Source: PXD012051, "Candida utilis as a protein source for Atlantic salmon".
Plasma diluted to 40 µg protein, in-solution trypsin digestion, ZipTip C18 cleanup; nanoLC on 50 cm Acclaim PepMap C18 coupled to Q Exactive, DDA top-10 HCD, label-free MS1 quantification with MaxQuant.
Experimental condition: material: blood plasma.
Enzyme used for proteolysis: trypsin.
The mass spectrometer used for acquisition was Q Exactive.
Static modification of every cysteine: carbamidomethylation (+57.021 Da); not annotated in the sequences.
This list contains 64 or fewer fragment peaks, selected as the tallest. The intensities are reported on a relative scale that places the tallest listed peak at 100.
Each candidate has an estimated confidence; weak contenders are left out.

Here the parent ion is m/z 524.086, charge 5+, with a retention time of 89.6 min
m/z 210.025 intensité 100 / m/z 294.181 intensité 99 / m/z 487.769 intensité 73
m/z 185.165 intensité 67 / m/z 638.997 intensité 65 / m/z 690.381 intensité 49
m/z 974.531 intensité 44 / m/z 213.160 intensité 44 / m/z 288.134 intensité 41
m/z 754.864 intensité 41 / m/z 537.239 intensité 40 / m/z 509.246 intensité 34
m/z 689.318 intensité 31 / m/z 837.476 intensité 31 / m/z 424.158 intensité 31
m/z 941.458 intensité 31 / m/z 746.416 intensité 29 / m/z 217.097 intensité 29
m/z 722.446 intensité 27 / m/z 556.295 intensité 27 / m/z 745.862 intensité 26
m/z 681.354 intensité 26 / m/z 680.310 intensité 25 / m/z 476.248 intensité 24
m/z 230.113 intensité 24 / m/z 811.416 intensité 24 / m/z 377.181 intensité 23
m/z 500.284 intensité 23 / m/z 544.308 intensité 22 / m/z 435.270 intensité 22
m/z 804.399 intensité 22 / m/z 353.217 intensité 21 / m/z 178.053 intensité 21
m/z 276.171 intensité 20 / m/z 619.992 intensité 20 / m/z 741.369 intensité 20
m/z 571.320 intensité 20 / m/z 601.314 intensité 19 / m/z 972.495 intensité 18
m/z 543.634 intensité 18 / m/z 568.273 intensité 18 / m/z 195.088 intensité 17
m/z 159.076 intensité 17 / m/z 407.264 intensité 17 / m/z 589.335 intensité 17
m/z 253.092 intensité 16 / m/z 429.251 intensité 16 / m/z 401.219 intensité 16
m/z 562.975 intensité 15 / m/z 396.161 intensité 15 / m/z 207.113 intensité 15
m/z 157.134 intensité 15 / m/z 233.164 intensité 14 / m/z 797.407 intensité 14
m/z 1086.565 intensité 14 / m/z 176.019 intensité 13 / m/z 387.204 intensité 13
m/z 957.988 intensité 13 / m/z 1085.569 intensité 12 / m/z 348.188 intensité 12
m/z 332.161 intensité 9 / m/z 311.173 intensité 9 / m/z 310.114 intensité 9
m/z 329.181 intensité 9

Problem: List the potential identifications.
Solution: VIFSAALGGN[Deamidated]GHIGPIHHDTTLIFK [highly likely]

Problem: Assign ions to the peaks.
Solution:
| m/z | ion |
|---|---|
| 159.076 | int. SA |
| 185.165 | a2 |
| 195.088 | int. GH |
| 213.160 | b2 |
| 230.113 | int. SAA |
| 253.092 | int. HD |
| 276.171 | y2-H2O |
| 294.181 | y2 |
| 310.114 | int. N[Deamidated]GH |
| 353.217 | y6-NH3²⁺ |
| 377.181 | int. FSAA |
| 407.264 | y3 |
| 429.251 | b4-H2O |
| 487.769 | y8²⁺ |
| 500.284 | b5-H2O |
| 543.634 | y14³⁺ |
| 556.295 | y9²⁺ |
| 571.320 | b6-H2O |
| 589.335 | b6 |
| 619.992 | y17³⁺ |
| 638.997 | y18³⁺ |
| 681.354 | y12-NH3²⁺ |
| 722.446 | y6 |
| 746.416 | y13²⁺ |
| 837.476 | y7 |
| 957.988 | y18²⁺ |
| 974.531 | y8 |
| 1085.569 | y21²⁺ |

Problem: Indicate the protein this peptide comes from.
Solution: Complement C1q subcomponent subunit B (LOC106597563, A0A1S3QRS8), residues 93 to 117 (shared; other genes: 1).

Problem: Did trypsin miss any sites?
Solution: No.

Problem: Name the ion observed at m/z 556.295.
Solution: Peak m/z 556.295 -> y9²⁺: the last 9 residues (HHDTTLIFK), charge 2+.